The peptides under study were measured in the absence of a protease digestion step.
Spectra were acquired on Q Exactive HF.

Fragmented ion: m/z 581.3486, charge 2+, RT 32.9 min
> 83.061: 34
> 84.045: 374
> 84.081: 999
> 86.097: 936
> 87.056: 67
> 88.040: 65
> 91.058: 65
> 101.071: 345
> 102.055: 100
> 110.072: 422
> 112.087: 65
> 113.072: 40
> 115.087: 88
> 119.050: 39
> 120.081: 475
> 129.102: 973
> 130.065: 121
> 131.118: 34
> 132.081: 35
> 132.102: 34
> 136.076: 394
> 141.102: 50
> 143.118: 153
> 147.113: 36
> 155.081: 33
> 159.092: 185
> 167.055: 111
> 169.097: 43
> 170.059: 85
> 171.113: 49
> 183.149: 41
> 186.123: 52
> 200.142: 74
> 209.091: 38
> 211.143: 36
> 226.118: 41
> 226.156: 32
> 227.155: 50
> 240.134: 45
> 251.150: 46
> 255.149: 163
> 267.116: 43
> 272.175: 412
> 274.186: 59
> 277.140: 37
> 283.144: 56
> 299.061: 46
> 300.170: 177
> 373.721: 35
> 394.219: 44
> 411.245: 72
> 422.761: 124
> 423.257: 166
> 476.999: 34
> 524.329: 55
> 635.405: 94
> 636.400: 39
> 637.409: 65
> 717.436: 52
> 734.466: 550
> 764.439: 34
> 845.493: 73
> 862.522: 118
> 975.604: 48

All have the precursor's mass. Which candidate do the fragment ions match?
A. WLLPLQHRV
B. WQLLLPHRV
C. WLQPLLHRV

C, sequence WLQPLLHRV. b and y ions matched to peaks: 5 for A, 4 for B and 8 for C.

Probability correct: 0.99
Identified fragments: 84.05 (immonium Q-NH3), 86.10 (immonium L/I), 101.07 (immonium Q), 110.07 (immonium H), 112.09 (immonium R-NH3), 159.09 (immonium W), 272.18 (a2), 274.19 (y2), 300.17 (b2), 394.22 (y3-NH3), 411.25 (y3), 524.33 (y4), 637.41 (y5), 717.44 (y6-NH3), 734.47 (y6), 845.49 (y7-NH3), 862.52 (y7), 975.60 (y8)